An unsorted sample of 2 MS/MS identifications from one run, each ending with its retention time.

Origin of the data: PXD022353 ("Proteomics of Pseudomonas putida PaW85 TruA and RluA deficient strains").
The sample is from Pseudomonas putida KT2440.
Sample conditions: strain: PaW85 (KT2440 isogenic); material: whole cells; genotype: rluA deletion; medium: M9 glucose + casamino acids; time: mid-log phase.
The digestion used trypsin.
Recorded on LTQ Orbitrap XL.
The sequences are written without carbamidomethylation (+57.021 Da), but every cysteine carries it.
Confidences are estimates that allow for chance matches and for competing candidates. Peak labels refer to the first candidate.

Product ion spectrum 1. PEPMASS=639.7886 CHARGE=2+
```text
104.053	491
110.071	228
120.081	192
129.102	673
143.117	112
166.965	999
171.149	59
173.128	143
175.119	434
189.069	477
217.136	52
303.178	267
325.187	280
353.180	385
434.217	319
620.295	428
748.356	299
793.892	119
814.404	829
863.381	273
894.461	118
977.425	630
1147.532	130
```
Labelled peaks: y7 977.43, imm(M) 104.05, b2 189.07, y1 175.12, y4 620.30, y3 434.22, y5 748.36, y6 863.38, y2 303.18, y9 1147.53
Likeliest peptide: MGLNDQWMQR
Estimated confidence: very high, 99%
Eluted at 135.4 min

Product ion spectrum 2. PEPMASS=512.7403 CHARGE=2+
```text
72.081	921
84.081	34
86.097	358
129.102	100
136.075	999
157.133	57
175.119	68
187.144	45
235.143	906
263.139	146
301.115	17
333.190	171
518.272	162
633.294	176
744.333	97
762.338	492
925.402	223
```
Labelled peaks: imm(Y) 136.08, imm(V) 72.08, a2 235.14, y6 762.34, y7 925.40, y5 633.29, y2 333.19, y4 518.27, b2 263.14, y1-18 129.10, y6-18 744.33, imm(K-17) 84.08, int(DGQ) 301.12
Likeliest peptide: VYEDGQWK
Estimated confidence: very high, 99%
Eluted at 69.2 min